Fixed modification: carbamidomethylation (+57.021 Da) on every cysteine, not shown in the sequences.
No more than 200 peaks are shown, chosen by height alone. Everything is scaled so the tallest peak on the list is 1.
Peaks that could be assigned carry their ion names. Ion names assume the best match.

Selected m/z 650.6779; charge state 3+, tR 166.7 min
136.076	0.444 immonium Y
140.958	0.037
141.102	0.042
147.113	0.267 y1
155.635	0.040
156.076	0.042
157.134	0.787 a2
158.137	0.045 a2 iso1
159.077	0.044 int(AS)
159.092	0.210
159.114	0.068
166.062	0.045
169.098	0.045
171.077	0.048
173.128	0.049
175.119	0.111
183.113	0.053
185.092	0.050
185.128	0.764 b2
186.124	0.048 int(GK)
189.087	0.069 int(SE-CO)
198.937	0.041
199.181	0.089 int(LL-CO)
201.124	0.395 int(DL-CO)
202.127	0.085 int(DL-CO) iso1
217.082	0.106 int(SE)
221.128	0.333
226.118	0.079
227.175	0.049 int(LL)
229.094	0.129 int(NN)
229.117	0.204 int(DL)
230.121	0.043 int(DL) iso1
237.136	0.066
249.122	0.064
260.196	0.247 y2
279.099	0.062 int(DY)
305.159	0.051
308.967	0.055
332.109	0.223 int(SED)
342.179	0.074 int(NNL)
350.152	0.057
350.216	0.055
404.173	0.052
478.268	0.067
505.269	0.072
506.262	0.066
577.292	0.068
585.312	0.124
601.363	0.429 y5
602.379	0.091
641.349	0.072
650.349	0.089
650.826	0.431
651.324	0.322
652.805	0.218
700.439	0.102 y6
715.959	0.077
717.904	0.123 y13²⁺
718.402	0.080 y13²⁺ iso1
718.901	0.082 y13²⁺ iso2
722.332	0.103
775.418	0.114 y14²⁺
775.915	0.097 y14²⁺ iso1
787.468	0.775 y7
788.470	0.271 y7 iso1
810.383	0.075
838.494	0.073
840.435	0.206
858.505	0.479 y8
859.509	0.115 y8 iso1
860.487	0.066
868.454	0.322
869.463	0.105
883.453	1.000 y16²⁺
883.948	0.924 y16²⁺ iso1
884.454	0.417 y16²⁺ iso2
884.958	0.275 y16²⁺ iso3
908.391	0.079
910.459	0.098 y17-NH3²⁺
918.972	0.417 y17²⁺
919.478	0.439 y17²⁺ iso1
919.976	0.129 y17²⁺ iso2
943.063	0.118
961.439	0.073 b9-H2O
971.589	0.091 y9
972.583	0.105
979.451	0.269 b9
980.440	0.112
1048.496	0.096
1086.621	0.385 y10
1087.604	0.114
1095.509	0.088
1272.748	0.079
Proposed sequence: LASEDYGKDLASVNNLLK - secure, 99%
Chemical formula: C85H140N22O30; Bond coverage: 12 of 17; Source protein: Spectrin alpha chain, non-erythrocytic 1 (SPTAN1, Q13813); Position in protein: 1681-1698; Neutral mass: 1949.012 Da

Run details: The sample material stems from Homo sapiens. Sample conditions: material: peripheral blood mononuclear cell nuclear extract; treatment: none (nuclear proteome); extract: nuclear extract, FASP digest; method: label-free, SAX fractionation; fraction: SAX pH 5. How were the ions fragmented? By HCD.